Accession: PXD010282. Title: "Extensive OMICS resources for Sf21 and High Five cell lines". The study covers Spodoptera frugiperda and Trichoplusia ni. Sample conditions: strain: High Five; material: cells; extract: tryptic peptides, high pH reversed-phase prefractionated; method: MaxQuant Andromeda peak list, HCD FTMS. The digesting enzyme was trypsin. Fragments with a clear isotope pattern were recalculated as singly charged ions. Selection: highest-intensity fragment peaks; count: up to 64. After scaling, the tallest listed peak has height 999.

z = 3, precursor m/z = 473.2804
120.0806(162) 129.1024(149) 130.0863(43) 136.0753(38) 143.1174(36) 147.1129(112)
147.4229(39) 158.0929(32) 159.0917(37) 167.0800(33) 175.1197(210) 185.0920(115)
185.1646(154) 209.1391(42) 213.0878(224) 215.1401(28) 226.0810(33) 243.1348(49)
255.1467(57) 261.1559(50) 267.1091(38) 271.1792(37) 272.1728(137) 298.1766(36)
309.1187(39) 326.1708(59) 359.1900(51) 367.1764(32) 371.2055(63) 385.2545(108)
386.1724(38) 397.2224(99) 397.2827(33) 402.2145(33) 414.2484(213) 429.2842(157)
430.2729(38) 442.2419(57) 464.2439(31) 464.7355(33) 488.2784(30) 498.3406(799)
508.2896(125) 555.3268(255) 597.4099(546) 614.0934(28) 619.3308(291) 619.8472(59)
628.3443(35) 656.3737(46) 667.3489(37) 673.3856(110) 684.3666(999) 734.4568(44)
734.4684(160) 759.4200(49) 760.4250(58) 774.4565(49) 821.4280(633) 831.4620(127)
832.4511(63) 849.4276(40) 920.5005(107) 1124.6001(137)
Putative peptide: RVN(deam)AIEHVIIPR
Confidence: 90%
Modified residues: deamidation on N3
Formula: C63H108N20O17
Calculated mass: 1416.8201 Da
Backbone bonds with an ion: 9 of 11
Ions assigned:
120.0806(162)(b2-NH3++) 129.1024(149)(?) 130.0863(43)(?) 136.0753(38)(?) 143.1174(36)(?) 147.1129(112)(?)
147.4229(39)(?) 158.0929(32)(y1-NH3) 159.0917(37)(?) 167.0800(33)(?) 175.1197(210)(y1) 185.0920(115)(?)
185.1646(154)(?) 209.1391(42)(?) 213.0878(224)(?) 215.1401(28)(IE-CO internal) 226.0810(33)(?) 243.1348(49)(IE internal)
255.1467(57)(y2-NH3) 261.1559(50)(?) 267.1091(38)(EH internal) 271.1792(37)(?) 272.1728(137)(y2) 298.1766(36)(?)
309.1187(39)(?) 326.1708(59)(?) 359.1900(51)(?) 367.1764(32)(?) 371.2055(63)(b3) 385.2545(108)(y3)
386.1724(38)(?) 397.2224(99)(?) 397.2827(33)(?) 402.2145(33)(b7-H2O++) 414.2484(213)(a4) 429.2842(157)(?)
430.2729(38)(?) 442.2419(57)(b4) 464.2439(31)(?) 464.7355(33)(?) 488.2784(30)(?) 498.3406(799)(y4)
508.2896(125)(b9-H2O++) 555.3268(255)(b5) 597.4099(546)(y5) 614.0934(28)(?) 619.3308(291)(?) 619.8472(59)(?)
628.3443(35)(?) 656.3737(46)(a6) 667.3489(37)(b6-NH3) 673.3856(110)(?) 684.3666(999)(b6) 734.4568(44)(?)
734.4684(160)(y6) 759.4200(49)(?) 760.4250(58)(?) 774.4565(49)(?) 821.4280(633)(b7) 831.4620(127)(?)
832.4511(63)(?) 849.4276(40)(?) 920.5005(107)(b8) 1124.6001(137)(?)